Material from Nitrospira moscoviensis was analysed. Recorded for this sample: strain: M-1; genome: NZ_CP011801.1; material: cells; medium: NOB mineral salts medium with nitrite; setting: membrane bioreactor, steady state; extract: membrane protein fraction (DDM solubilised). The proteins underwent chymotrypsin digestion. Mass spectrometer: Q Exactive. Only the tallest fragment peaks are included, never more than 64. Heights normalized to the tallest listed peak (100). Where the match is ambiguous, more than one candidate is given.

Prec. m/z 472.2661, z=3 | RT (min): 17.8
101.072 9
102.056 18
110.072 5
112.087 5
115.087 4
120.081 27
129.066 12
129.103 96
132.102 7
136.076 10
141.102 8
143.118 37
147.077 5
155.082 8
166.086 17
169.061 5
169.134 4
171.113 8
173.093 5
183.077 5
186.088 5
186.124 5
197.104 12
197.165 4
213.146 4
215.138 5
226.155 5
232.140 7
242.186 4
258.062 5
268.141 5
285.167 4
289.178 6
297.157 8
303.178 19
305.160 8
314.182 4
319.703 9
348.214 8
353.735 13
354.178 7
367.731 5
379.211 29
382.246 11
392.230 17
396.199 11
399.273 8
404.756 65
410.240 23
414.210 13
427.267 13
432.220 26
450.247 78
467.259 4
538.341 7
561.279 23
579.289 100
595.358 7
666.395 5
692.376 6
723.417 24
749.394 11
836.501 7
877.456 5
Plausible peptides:
  (-17.03)-QGKLKGAGIEAGRF | 99%
Chemical formula: C63H103N19O18
Monoisotopic mass: 1413.7728 Da
Backbone bonds with an ion: 11 of 13
Source protein: Putative VacJ-like lipoprotein (NITMOv2_4549, A0A0K2GJ00)
Protein positions: 143-156
Organism: Nitrospira moscoviensis
Observed mass: 1413.776 Da
Order taken from the database: Q1-G2, G12-R13
Fragment annotation:
immonium Q 101.07
immonium E 102.06
immonium R-17 112.09
immonium F 120.08
internal GA 129.07
internal GI-28 143.12
y1 166.09
b2 169.06
internal GI 171.11
internal GAG 186.09
internal GK 186.12
internal KL 242.19
internal AGR 285.17
b6-18^2 289.18
b3 297.16
y2-17 305.16
internal KGAG 314.18
y3 379.21
a4 382.25
b4-18 392.23
b4 410.24
internal EAGR 414.21
y4 450.25
b5 538.34
y5-18 561.28
y5 579.29
b6 595.36
b7 666.40
y6 692.38
b8 723.42
y7 749.39
b9 836.50
y9 877.46